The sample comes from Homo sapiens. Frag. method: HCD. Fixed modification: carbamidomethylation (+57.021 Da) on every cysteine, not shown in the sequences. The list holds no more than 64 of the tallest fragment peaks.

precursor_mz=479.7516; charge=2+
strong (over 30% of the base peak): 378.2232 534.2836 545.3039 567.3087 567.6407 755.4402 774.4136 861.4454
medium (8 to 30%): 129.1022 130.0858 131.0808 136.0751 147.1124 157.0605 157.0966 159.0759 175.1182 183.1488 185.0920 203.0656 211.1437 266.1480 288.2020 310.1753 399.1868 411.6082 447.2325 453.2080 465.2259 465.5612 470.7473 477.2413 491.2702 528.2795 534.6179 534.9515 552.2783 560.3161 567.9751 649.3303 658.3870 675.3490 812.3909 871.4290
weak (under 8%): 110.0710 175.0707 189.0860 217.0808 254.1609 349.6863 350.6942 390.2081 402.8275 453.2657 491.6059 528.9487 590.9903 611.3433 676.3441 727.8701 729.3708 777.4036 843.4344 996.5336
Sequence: PSVN(deam)IHYK (99%)
Modified residues: deamidation on N4
Chemical formula: C44H67N11O13
Calculated mass: 957.4920 Da
Precursor mass error: -3.5 ppm
Protein: C-Jun-amino-terminal kinase-interacting protein 3 (MAPK8IP3, Q9UPT6)
Protein positions: 594-601
Observed mass: 957.489 Da
Residues whose order the peaks leave open: none
Ions assigned:
861.45: y7
774.41: y6
675.35: y5
185.09: b2
129.10: y1-H2O
147.11: y1
157.10: a2
560.32: y4
310.18: y2
470.75: parent-H2O++
399.19: b4
447.23: y3
136.08: imm. Y
812.39: b7
649.33: b6
266.15: b3-H2O
130.09: y1-NH3
110.07: imm. H
843.43: y7-H2O